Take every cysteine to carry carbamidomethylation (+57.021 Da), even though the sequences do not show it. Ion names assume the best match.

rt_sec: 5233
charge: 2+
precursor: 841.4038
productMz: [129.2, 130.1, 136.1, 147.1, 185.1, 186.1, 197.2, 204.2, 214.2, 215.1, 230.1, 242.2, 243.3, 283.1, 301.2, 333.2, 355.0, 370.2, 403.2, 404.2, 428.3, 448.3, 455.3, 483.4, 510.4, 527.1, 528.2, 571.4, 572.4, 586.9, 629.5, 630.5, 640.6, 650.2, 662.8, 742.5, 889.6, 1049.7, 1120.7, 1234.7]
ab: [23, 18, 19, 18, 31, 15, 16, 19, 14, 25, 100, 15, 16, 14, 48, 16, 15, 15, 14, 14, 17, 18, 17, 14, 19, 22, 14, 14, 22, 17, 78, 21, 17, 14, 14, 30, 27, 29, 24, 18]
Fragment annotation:
y1 147.1
y6 572.4
y7 629.5
y8 742.5
y9 889.6
y10 1049.7
y11 1120.7
y12 1234.7
b2 230.1
b3 301.2
b4 448.3
y1-H2O 129.2
y2-H2O 242.2
y2-NH3 243.3
y4-H2O 370.2
b3-H2O 283.1
y7 isotope 630.5
Assignment: DNAFNACFLGPSGALK 99%
Modified residues: only the fixed ones
Formula: C74H112N20O23S
Precursor error: +0.0 ppm
Share of listed intensity explained: 57%
Protein's organism: Fusarium oxysporum
Observed mass: 1680.793 Da
Order not shown by the fragments: D1-N2, P11-L15

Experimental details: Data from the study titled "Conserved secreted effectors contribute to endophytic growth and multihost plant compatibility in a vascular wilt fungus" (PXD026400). Material from Fusarium oxysporum f. sp. lycopersici 4287 was analysed. Apoplastic fluid or culture filtrate concentrated on 3 kDa cutoff Amicon columns, separated by SDS-PAGE, gel pieces excised and in-gel trypsin digested; LC-MS/MS on LTQ Orbitrap Elite. The sample: strain: 4287; extract: secreted proteins, 3 kDa cutoff concentrate, in-gel trypsin digest. The enzyme used for digestion was trypsin. The instrument used was LTQ Orbitrap Elite. Fragment m/z values are accurate only to about 0.5.